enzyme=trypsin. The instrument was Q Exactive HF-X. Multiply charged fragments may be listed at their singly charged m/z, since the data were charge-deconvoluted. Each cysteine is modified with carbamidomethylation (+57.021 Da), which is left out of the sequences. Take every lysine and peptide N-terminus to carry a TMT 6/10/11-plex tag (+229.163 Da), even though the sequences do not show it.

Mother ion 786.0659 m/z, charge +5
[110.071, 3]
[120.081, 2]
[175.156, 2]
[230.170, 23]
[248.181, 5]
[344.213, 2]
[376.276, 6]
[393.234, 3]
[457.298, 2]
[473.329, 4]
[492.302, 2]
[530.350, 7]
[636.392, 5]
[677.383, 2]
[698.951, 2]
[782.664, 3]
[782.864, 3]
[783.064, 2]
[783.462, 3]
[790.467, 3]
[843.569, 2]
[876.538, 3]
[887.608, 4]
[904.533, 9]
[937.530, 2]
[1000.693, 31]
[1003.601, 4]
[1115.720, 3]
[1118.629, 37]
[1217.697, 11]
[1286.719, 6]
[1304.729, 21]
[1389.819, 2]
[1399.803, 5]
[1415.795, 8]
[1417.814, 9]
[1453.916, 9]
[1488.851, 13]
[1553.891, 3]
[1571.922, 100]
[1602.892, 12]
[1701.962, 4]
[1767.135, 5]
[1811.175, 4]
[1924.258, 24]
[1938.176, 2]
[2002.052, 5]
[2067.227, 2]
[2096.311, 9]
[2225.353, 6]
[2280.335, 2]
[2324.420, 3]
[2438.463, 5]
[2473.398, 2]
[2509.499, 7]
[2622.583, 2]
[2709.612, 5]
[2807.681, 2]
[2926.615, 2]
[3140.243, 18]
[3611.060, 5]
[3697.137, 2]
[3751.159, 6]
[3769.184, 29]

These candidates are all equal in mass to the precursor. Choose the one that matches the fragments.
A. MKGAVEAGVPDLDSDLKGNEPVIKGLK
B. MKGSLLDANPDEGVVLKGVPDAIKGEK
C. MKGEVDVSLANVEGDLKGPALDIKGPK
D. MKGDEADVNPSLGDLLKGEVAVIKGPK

Option C.

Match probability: 0.99
Peak annotations: whole tag 230.17, y1 376.28, y2 473.33, y3 530.35, y9++ 698.95, precursor-NH3^5 782.66, precursor-NH3^5 iso1 782.86, precursor-NH3^5 iso2 783.06, a4 876.54, y4 887.61, b4 904.53, y5 1000.69, b5 1003.60, y6 1115.72, b6 1118.63, b7 1217.70, b8-H2O 1286.72, b8 1304.73, a9 1389.82, b9-H2O 1399.80, b9 1417.81, y10 1453.92, b10 1488.85, b11 1602.89, b12 1701.96, y11 1811.18, y12 1924.26, y14 2096.31, y15 2225.35, y16 2324.42, y17 2438.46, b17 2473.40, y18 2509.50, y19 2622.58, y20 2709.61, b22 2926.62